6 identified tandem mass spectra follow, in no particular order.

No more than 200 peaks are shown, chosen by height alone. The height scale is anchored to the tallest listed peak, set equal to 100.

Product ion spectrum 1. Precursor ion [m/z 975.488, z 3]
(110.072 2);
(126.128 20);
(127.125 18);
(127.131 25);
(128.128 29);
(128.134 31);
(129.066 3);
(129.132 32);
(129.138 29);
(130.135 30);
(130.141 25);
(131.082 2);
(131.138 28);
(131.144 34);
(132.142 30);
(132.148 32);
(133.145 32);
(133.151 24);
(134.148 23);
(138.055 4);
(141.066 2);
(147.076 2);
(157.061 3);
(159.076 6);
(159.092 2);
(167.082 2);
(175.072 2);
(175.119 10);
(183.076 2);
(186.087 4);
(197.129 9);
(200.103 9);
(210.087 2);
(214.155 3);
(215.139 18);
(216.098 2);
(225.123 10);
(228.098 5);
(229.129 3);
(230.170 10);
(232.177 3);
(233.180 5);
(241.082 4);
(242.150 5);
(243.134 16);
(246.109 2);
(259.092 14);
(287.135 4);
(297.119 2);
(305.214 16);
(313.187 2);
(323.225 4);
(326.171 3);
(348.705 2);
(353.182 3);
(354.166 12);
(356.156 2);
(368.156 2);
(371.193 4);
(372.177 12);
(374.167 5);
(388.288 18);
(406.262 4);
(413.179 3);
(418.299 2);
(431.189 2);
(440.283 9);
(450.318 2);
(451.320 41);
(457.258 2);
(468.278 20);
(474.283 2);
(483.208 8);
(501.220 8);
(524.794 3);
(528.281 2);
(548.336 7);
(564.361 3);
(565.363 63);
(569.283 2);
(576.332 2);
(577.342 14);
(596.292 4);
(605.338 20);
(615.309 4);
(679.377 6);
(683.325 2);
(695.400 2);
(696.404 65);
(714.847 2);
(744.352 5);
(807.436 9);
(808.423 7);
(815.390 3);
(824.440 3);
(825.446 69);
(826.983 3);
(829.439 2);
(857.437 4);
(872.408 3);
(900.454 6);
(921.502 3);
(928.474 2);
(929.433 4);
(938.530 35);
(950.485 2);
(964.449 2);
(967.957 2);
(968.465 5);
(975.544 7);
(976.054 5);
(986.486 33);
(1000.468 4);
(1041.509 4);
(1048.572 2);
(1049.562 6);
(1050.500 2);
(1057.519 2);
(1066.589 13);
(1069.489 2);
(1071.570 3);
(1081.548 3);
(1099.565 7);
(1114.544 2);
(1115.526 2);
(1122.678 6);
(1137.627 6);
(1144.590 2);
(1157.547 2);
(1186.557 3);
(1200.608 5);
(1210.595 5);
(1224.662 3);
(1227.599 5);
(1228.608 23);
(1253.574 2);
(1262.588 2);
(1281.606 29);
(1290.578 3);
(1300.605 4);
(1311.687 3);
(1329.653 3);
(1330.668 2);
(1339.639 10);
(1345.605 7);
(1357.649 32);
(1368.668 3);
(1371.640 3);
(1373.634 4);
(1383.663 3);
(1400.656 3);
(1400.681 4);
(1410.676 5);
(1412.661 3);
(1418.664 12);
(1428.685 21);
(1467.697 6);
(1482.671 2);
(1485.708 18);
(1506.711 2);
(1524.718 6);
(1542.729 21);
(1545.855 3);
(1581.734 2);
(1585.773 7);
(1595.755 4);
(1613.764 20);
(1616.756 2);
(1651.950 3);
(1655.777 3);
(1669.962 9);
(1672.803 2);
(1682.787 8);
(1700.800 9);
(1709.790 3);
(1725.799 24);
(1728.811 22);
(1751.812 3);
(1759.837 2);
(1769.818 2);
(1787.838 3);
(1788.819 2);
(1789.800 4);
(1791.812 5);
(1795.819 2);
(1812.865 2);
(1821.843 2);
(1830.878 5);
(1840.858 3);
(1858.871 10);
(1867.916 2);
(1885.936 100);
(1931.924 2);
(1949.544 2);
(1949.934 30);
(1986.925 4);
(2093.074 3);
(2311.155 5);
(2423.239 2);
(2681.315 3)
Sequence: ELEELSERLEEAGGASSAQLEMNK[TMTpro] [high, 99%]
What each peak is: reporter (126.13) | reporter (127.13) | reporter (127.13) | reporter (128.13) | reporter (128.13) | internal AG (129.07) | reporter (129.13) | reporter (129.14) | reporter (130.14) | reporter (130.14) | internal AS-CO (131.08) | reporter (131.14) | reporter (131.14) | reporter (132.14) | reporter (132.15) | reporter (133.15) | reporter (133.15) | reporter (134.15) | internal AS-H2O (141.07) | internal SS-CO (147.08) | internal SS-H2O (157.06) | internal AS (159.08) | internal SS (175.07) | internal AGG (186.09) | internal AQ (200.10) | internal QL-CO (214.16) | a2 (215.14) | internal GAS (216.10) | b2-H2O (225.12) | internal ASS-H2O (228.10) | internal EE-H2O (241.08) | internal QL (242.15) | b2 (243.13) | internal ASS (246.11) | internal EE (259.09) | internal SAQ (287.14) | tag ion (305.21) | internal AQL (313.19) | y3^2 (348.71) | internal QLE-H2O (353.18) | b3-H2O (354.17) | internal QLE (371.19) | b3 (372.18) | internal SSAQ (374.17) | y1 (451.32) | b4-H2O (483.21) | b4 (501.22) | y6-H2O^2 (524.79) | internal ERLE (528.28) | y2-NH3 (548.34) | y2 (565.36) | b5-H2O (596.29) | y3-NH3 (679.38) | b6-H2O (683.33) | y3 (696.40) | b12^2 (714.85) | y4-H2O (807.44) | y4-NH3 (808.42) | y4 (825.45) | y5-NH3 (921.50) | y5 (938.53) | b8-H2O (968.47) | b8 (986.49) | b20-H2O^2 (1041.51) | y6-H2O (1048.57) | y6-NH3 (1049.56) | b20^2 (1050.50) | y6 (1066.59) | a9 (1071.57) | b9-H2O (1081.55) | b9 (1099.57) | y7 (1137.63) | a10 (1200.61) | b10-H2O (1210.60) | y8 (1224.66) | b10 (1228.61) | y9 (1311.69) | a11 (1329.65) | a11 isotope (1330.67) | b11-H2O (1339.64) | b11 (1357.65) | a12 (1400.68) | b12-H2O (1410.68) | b12 (1428.69) | b13-H2O (1467.70) | b13 (1485.71) | b14-H2O (1524.72) | b14 (1542.73) | a15 (1585.77) | b15-H2O (1595.76) | b15 (1613.76) | a16 (1672.80) | b16-H2O (1682.79) | b16 (1700.80) | a17 (1759.84) | b17-H2O (1769.82) | b17 (1787.84) | b17 isotope (1788.82) | a18 (1830.88) | b18-H2O (1840.86) | b18 (1858.87) | b19 (1986.93) | y19 (2311.16)

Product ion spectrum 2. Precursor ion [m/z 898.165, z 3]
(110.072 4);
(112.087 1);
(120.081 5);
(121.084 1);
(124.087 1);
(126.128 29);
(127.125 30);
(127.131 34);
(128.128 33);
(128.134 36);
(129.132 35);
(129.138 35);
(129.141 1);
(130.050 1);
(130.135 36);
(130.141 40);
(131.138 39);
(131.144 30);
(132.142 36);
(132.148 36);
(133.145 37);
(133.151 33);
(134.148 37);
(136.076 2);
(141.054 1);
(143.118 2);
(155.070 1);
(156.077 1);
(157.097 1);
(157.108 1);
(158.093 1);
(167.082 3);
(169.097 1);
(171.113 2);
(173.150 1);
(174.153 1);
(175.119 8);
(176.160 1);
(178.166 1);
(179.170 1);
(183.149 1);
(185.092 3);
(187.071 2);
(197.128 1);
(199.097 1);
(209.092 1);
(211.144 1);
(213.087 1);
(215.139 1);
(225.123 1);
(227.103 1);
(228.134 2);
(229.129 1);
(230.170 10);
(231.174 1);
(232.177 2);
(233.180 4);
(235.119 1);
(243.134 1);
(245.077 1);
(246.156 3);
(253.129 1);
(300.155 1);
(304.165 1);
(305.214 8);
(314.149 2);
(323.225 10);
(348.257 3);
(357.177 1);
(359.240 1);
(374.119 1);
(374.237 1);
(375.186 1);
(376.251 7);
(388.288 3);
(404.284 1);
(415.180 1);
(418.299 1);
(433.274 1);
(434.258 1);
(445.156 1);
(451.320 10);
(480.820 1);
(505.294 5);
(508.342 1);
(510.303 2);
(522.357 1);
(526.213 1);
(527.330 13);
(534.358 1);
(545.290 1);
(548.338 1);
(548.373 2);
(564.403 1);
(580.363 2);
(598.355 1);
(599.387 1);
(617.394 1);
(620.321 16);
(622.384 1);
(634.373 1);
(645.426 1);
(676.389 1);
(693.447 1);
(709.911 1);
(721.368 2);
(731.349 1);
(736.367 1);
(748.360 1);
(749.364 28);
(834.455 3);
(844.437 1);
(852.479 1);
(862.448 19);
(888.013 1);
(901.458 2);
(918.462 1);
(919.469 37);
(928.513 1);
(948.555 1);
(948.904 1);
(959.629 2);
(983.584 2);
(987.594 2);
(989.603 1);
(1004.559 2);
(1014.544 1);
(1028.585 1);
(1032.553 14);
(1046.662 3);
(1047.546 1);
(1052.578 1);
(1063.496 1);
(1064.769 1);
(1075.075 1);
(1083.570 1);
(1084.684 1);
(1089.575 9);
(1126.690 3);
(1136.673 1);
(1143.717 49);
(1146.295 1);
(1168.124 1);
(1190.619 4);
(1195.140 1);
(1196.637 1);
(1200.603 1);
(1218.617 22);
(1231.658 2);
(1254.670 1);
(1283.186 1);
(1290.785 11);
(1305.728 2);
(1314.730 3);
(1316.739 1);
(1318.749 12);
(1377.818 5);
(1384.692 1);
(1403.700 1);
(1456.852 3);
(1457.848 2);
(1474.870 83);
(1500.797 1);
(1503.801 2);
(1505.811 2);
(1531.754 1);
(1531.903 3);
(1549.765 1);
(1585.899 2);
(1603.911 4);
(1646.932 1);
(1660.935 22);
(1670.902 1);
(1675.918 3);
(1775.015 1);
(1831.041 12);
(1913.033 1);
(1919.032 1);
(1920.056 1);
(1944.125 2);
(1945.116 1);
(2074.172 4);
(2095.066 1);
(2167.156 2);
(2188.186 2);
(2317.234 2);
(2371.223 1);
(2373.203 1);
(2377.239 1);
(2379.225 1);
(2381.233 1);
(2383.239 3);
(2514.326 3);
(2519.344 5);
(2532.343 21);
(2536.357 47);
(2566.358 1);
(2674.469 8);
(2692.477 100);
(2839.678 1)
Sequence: [TMTpro]-AEN[Deamidated]EIGIGEPSFPSK[TMTpro]PAIAR [high, 99%]
What each peak is: imm(R-NH3) (112.09) | imm(F) (120.08) | imm(F) isotope (121.08) | reporter (126.13) | reporter (127.13) | reporter (127.13) | reporter (128.13) | reporter (128.13) | reporter (129.13) | reporter (129.14) | reporter (129.14) | reporter (130.14) | reporter (130.14) | reporter (131.14) | reporter (131.14) | reporter (132.14) | reporter (132.15) | reporter (133.15) | reporter (133.15) | reporter (134.15) | internal IG-CO (143.12) | internal PS-CO (157.10) | y1-H2O (157.11) | y1-NH3 (158.09) | internal PS-H2O (167.08) | internal PA (169.10) | internal IG (171.11) | y1 (175.12) | internal PS (185.09) | internal GE (187.07) | internal EP-H2O (209.09) | internal EI-CO (215.14) | internal EI-H2O (225.12) | internal EP (227.10) | internal GIG (228.13) | y2-NH3 (229.13) | internal EI (243.13) | internal EN[Deamidated] (245.08) | y2 (246.16) | internal EIG (300.16) | tag ion (305.21) | a1 (348.26) | internal GIGE (357.18) | y3 (359.24) | internal EN[Deamidated]E (374.12) | b1 (376.25) | internal N[Deamidated]EIG (415.18) | b2 (505.29) | y5-NH3 (510.30) | y5 (527.33) | internal PSK[TMTpro]-H2O (599.39) | internal PSK[TMTpro] (617.39) | b3 (620.32) | a4 (721.37) | b4-H2O (731.35) | b4 (749.36) | a5 (834.46) | b5-H2O (844.44) | b5 (862.45) | b6-H2O (901.46) | b6 (919.47) | internal PSFPSK[TMTpro] (948.56) | y6 (959.63) | a7 (1004.56) | b7-H2O (1014.54) | b7 (1032.55) | y7 (1046.66) | b15-NH3^2 (1075.08) | b8 (1089.58) | y8-NH3 (1126.69) | y8 (1143.72) | a9 (1190.62) | b9-H2O (1200.60) | b9 (1218.62) | y9 (1290.79) | y10 (1377.82) | b11-H2O (1384.69) | y11-H2O (1456.85) | y11-H2O isotope (1457.85) | y11 (1474.87) | b12-H2O (1531.75) | b12 (1549.77) | y12-H2O (1585.90) | y12 (1603.91) | y13 (1660.94) | y15 (1831.04) | y16 (1944.13) | y16 isotope (1945.12) | y18 (2188.19) | y19 (2317.23) | parent (2692.48)

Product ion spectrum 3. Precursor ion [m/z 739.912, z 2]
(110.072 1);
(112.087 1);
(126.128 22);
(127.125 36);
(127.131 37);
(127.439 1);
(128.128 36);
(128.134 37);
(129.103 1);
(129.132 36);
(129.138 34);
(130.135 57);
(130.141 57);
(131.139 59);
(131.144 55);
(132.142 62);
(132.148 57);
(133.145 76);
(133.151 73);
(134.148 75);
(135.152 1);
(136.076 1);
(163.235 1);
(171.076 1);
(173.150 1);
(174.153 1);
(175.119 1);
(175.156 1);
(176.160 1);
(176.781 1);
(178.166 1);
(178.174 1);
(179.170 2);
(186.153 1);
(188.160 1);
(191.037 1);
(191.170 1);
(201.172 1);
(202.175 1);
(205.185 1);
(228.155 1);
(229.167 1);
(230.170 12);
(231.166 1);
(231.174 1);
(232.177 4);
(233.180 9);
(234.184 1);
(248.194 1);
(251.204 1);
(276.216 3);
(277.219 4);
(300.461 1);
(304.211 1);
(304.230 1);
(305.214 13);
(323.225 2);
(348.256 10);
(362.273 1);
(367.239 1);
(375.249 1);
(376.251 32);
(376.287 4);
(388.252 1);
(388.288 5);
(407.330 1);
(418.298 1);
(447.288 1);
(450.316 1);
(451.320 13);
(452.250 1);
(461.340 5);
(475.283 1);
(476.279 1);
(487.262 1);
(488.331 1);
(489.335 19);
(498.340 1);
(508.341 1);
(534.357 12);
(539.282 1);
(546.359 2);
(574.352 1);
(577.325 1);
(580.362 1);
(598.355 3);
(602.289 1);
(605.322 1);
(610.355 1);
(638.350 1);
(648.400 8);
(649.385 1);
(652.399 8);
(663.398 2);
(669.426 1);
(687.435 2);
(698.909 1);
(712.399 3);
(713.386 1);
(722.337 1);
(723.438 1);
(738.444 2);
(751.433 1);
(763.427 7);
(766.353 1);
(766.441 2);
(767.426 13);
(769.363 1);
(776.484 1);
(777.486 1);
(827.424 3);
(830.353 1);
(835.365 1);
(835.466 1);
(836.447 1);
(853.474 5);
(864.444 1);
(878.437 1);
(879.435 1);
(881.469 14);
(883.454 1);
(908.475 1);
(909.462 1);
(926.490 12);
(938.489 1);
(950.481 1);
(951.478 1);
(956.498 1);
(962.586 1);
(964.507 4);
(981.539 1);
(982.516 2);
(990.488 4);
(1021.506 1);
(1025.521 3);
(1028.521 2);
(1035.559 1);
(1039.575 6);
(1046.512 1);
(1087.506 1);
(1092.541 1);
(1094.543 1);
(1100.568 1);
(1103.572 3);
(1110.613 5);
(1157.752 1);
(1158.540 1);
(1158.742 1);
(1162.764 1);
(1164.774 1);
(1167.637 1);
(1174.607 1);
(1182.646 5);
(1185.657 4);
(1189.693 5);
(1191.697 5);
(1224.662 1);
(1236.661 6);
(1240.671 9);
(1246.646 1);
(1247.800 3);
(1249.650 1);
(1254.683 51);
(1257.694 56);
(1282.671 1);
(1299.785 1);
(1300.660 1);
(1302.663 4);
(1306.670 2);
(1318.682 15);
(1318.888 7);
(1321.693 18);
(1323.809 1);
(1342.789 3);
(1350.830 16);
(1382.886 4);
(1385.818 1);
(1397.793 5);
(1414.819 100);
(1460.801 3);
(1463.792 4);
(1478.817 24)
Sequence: [TMTpro]-AIYN[Deamidated]NM[Oxidation]K[TMTpro] [high, 98%]
What each peak is: reporter (126.13) | reporter (127.13) | reporter (127.13) | reporter (128.13) | reporter (128.13) | reporter (129.13) | reporter (129.14) | reporter (130.14) | reporter (130.14) | reporter (131.14) | reporter (131.14) | reporter (132.14) | reporter (132.15) | reporter (133.15) | reporter (133.15) | reporter (134.15) | reporter (135.15) | imm(Y) (136.08) | tag ion (305.21) | a1 (348.26) | b1 (376.25) | y1 (451.32) | a2 (461.34) | b2 (489.34) | y2-CH4SO (534.36) | y2 (598.36) | y3-CH4SO (648.40) | b3 (652.40) | y3 (712.40) | y4-CH4SO (763.43) | b4 (767.43) | y4 (827.42) | a5 (853.47) | b5-NH3 (864.44) | b5 (881.47) | y5-CH4SO (926.49) | b6-CH4SO (964.51) | y5 (990.49) | y6-CH4SO (1039.58) | y6 (1103.57) | parent (1478.82)

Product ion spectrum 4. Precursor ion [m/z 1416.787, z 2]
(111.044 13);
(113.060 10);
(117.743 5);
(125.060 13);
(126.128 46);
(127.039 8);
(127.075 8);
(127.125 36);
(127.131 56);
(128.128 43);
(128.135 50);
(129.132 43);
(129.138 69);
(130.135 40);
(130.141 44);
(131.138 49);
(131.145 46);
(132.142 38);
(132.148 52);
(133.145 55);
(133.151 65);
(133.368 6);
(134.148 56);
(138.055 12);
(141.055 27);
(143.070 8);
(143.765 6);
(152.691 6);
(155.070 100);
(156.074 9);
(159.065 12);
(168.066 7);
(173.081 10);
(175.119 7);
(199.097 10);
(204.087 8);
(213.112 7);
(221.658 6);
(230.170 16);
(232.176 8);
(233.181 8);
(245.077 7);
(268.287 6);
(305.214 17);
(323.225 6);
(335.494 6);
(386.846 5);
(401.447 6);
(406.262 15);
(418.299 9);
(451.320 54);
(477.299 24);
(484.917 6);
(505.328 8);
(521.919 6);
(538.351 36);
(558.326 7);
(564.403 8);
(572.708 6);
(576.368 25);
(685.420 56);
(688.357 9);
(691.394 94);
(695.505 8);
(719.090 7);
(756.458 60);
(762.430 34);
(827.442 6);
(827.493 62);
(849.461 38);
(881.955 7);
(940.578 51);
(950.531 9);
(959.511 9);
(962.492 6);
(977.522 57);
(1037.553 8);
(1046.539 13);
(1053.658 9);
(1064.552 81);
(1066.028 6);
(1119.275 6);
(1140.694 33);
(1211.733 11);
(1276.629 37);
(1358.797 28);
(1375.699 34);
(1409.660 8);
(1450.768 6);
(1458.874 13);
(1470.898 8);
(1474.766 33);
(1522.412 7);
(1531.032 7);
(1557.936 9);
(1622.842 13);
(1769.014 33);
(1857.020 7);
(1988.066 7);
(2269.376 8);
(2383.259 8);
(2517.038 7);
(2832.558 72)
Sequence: [TMTpro]-TAVDASQSPDVVFASILAAFSK[TMTpro] [high, 99%]
Termini: one end was not made by the enzyme
What each peak is: reporter (126.13) | reporter (127.13) | reporter (127.13) | reporter (128.13) | reporter (128.14) | reporter (129.13) | reporter (129.14) | reporter (130.14) | reporter (130.14) | reporter (131.14) | reporter (131.15) | reporter (132.14) | reporter (132.15) | reporter (133.15) | reporter (133.15) | reporter (134.15) | tag ion (305.21) | b1 (406.26) | y1 (451.32) | b2 (477.30) | y2 (538.35) | b3 (576.37) | y3 (685.42) | b4 (691.39) | y4 (756.46) | b5 (762.43) | y5 (827.49) | b6 (849.46) | y6 (940.58) | b7-H2O (959.51) | b7 (977.52) | b8-H2O (1046.54) | y7 (1053.66) | b8 (1064.55) | y8 (1140.69) | y9 (1211.73) | b10 (1276.63) | y10 (1358.80) | b11 (1375.70) | b12 (1474.77) | y14 (1769.01) | b17-H2O (1988.07) | parent (2832.56)

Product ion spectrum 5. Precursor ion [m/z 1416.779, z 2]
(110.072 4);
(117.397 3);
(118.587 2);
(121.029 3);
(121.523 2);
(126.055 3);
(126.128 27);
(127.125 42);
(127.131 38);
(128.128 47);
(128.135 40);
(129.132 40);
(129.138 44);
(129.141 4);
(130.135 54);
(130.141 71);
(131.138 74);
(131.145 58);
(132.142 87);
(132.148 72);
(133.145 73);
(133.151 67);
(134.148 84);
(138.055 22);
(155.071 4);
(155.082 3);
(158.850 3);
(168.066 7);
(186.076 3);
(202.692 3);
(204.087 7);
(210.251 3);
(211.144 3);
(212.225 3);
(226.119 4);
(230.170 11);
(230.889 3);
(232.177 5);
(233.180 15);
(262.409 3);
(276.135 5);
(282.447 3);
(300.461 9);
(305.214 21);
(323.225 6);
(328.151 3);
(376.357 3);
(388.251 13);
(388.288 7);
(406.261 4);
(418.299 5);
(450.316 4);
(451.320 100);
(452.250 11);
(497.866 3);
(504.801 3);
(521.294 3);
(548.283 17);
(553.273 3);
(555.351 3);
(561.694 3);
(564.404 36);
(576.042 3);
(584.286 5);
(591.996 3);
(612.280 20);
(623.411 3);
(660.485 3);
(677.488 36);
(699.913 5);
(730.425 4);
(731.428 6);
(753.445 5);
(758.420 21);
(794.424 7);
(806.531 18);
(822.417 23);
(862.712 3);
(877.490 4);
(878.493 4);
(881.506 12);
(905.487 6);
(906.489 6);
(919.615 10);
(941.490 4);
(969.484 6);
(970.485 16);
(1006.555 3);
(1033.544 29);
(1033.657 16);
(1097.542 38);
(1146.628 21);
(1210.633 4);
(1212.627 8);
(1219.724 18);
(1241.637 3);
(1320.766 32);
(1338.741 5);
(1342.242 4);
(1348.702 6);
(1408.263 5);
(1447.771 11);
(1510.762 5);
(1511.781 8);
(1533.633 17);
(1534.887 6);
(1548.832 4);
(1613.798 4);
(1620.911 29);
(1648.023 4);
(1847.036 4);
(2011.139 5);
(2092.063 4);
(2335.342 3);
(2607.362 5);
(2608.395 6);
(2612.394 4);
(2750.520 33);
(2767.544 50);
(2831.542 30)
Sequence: [TMTpro]-M[Oxidation]C[Carbamidomethyl]PIFQISNVTGENLELLK[TMTpro] picked at isotope +2 [high, 99%]
What each peak is: reporter (126.13) | reporter (127.13) | reporter (127.13) | reporter (128.13) | reporter (128.14) | reporter (129.13) | reporter (129.14) | reporter (129.14) | reporter (130.14) | reporter (130.14) | reporter (131.14) | reporter (131.15) | reporter (132.14) | reporter (132.15) | reporter (133.15) | reporter (133.15) | reporter (134.15) | internal PI (211.14) | internal FQ (276.14) | tag ion (305.21) | y1 (451.32) | b1 (452.25) | b2-CH4SO (548.28) | y2 (564.40) | a2 (584.29) | b2 (612.28) | y3 (677.49) | b4-CH4SO (758.42) | a4 (794.42) | y4 (806.53) | b4 (822.42) | b5-CH4SO (905.49) | b5-CH4SO isotope (906.49) | y5 (919.62) | a5 (941.49) | b5 (969.48) | b5 isotope (970.49) | b6-CH4SO (1033.54) | y6 (1033.66) | b6 (1097.54) | b7-CH4SO (1146.63) | b7 (1210.63) | y8 (1219.72) | y9 (1320.77) | b10 (1510.76) | b10 isotope (1511.78) | y12 (1620.91)

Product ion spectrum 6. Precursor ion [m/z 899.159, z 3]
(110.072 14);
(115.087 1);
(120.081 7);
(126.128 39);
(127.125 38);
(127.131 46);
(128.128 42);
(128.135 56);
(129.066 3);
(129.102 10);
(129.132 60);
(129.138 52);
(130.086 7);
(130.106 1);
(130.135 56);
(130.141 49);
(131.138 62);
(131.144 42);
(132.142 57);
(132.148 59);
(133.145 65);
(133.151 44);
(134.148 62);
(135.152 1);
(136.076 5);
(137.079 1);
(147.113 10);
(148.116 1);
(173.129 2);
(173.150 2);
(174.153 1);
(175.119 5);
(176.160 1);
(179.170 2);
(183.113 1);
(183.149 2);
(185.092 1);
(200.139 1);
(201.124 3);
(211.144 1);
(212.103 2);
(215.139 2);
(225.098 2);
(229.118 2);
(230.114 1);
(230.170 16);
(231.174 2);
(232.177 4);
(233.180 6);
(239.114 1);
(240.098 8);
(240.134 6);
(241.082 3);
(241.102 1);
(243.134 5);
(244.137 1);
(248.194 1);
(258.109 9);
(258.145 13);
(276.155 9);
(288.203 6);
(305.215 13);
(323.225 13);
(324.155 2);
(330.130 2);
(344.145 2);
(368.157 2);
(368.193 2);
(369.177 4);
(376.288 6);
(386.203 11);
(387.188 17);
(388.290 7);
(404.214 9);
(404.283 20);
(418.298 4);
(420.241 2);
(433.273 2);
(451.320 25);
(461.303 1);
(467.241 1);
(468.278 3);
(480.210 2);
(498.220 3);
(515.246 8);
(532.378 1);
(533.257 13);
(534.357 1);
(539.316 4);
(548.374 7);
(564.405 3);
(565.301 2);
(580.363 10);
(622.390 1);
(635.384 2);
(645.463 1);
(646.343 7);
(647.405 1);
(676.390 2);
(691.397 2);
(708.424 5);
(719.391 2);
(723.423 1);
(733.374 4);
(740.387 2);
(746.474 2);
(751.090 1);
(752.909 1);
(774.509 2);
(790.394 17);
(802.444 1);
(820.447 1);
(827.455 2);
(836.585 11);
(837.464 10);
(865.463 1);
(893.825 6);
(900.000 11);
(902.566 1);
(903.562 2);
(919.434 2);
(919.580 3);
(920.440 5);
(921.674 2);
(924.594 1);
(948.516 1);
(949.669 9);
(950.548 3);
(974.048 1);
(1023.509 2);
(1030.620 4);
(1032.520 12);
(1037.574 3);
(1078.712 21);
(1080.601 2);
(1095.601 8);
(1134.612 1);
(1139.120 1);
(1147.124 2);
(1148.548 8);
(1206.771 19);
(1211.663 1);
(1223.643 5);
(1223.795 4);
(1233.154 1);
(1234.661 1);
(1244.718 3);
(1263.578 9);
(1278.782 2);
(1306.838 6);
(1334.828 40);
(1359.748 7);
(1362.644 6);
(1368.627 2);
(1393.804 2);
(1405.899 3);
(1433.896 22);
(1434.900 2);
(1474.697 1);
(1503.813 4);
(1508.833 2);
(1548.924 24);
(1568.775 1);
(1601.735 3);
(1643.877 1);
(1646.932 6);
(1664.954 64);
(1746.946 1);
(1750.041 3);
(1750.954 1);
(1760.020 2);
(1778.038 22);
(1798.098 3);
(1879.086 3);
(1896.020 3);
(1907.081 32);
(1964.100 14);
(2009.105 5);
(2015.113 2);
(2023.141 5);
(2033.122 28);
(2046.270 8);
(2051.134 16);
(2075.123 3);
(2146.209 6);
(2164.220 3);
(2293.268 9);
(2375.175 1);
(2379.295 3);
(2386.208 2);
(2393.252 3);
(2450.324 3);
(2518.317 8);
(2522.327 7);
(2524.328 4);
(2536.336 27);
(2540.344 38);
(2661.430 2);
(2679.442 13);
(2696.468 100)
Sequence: VK[TMTpro]LEQQVDDLEGSLEQEK[TMTpro] [fairly high, 90%]
What each peak is: reporter (126.13) | reporter (127.13) | reporter (127.13) | reporter (128.13) | reporter (128.14) | reporter (129.13) | reporter (129.14) | reporter (130.14) | reporter (130.14) | reporter (131.14) | reporter (131.14) | reporter (132.14) | reporter (132.15) | reporter (133.15) | reporter (133.15) | reporter (134.15) | reporter (135.15) | tag ion (305.22) | y1 (451.32) | b2 (532.38) | y2 (580.36) | b3 (645.46) | y3-NH3 (691.40) | y3 (708.42) | b4 (774.51) | y4 (837.46) | b5 (902.57) | b5 isotope (903.56) | y5 (950.55) | b6 (1030.62) | y6 (1037.57) | y8 (1223.64) | b8 (1244.72) | b9 (1359.75)

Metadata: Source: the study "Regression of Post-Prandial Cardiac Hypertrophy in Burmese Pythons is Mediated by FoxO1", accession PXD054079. The sample was prepared from Python bivittatus. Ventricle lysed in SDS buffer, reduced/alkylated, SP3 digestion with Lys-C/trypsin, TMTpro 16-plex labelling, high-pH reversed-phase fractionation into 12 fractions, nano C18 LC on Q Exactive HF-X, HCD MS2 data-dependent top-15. Cleaved with trypsin. Instrument = Q Exactive HF-X. Peaks come from MaxQuant's processed lists, in which most multiply charged fragments are given as 1+.